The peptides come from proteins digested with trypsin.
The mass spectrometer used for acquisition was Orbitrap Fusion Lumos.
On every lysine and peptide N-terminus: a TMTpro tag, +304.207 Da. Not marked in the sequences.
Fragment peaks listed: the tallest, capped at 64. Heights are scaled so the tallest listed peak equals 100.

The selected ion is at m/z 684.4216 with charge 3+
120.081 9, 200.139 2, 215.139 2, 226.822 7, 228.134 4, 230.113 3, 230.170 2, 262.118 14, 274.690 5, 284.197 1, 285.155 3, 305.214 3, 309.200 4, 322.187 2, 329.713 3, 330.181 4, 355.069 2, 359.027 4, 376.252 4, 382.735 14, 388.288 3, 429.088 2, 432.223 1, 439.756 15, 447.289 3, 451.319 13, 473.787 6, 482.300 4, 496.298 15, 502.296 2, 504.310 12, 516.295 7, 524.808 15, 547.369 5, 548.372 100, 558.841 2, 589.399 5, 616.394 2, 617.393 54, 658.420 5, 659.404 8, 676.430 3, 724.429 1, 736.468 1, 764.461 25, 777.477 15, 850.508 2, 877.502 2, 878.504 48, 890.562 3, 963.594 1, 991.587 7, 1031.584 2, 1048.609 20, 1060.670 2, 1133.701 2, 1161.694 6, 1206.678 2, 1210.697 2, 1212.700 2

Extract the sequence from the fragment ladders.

The precursor at m/z 684.4216 with charge 3+ has a neutral mass of 2050.243 Da.

y ions read from the C-terminal end; the starting point is water plus a proton (19.018):
y1 451.319: +432.301 = K(+304.21)
y2 548.372: +97.053 = P
y3 676.430: +128.058 = Q
y4 777.477: +101.047 = T
y5 890.562: +113.085 = L/I
y7 1060.670: +170.108 = a gap that could be A + V, or G + L/I
From the final y ion to the whole peptide (MH+): 990.58 = a gap that this step does not resolve

b-ion series, N-terminus onward, starting at 1.007 (a proton):
b1 376.252: +375.245 = A with the terminal +304.21
b2 447.289: +71.037 = A
b3 504.310: +57.021 = G
b4 617.393: +113.083 = L/I
b5 764.461: +147.068 = F
b6 878.504: +114.043 = N
b7 991.587: +113.083 = L/I
b8 1048.609: +57.022 = G
b9 1161.694: +113.085 = L/I

The peptide assignment is AAGIFNIGLITQPK, for which the calculated mass is 2050.244 Da. The masses do not tell L from I, so that choice is not read from the ladders.

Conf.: very strong, 99%
Fragment assignments:
548.372 → y2
617.393 → b4
878.504 → b6
764.461 → b5
1048.609 → b8
777.477 → y4
262.118 → int FN
451.319 → y1
504.310 → b3
120.081 → immonium F
659.404 → y3-17
991.587 → b7
1161.694 → b9
274.690 → y2^2+
589.399 → a4
658.420 → y3-18
228.134 → int NI
376.252 → b1
890.562 → y5
285.155 → int NIG
676.430 → y3
305.214 → tag ion
447.289 → b2
230.113 → int TQ
850.508 → a6
1060.670 → y7
1133.701 → a9
215.139 → int IT
1031.584 → b8-17
200.139 → int NI-28
432.223 → int GIFN
284.197 → int IGL
963.594 → a7
736.468 → a5